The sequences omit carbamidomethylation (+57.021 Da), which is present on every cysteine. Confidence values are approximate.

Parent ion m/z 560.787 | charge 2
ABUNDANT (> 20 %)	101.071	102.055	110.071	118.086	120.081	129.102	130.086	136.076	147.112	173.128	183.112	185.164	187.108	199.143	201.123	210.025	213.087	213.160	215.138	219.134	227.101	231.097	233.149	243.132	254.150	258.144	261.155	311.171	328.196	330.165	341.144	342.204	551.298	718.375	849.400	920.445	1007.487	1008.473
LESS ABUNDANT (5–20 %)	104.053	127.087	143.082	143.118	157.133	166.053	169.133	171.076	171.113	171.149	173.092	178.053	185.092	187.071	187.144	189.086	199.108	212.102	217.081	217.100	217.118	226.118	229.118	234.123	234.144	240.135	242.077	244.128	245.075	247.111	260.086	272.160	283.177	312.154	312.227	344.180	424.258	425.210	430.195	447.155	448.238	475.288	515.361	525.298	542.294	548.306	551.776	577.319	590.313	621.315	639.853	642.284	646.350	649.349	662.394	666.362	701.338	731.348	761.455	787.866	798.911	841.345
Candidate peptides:
- ISAMQDTINK [99%]
PTMs: none
Chemical formula: C46H81N13O17S
Calculated monoisotopic mass: 1119.5594 Da
Share of listed intensity explained: 34%
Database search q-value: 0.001
Source protein: Neurofilament light polypeptide (NEFL, P07196)
Specificity: one end was not made by the enzyme
Residues the ladder does not order: T7-I8
Peak annotations:
| m/z | ion |
|---|---|
| 101.071 | Q immonium |
| 104.053 | M immonium |
| 129.102 | y1-H2O |
| 130.086 | y1-NH3 |
| 147.112 | y1 |
| 173.128 | a2 |
| 183.112 | b2-H2O |
| 201.123 | b2 |
| 244.128 | y2-NH3 |
| 254.150 | b3-H2O |
| 261.155 | y2 |
| 272.160 | b3 |
| 312.154 | int DTI-H2O |
| 330.165 | int DTI |
| 425.210 | y7(2+) |
| 475.288 | y4 |
| 551.776 | parent-H2O(2+) |
| 590.313 | y5 |
| 701.338 | y6-NH3 |
| 718.375 | y6 |
| 849.400 | y7 |
| 920.445 | y8 |
| 1007.487 | y9 |

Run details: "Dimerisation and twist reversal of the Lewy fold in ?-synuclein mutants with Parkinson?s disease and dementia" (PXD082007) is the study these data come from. The origin of the sample is Homo sapiens. Sample details: material: brain; extract: sarkosyl-insoluble fraction; method: label-free LC-MS/MS, Q Exactive Plus. Proteins were digested with trypsin. Fragmentation by HCD.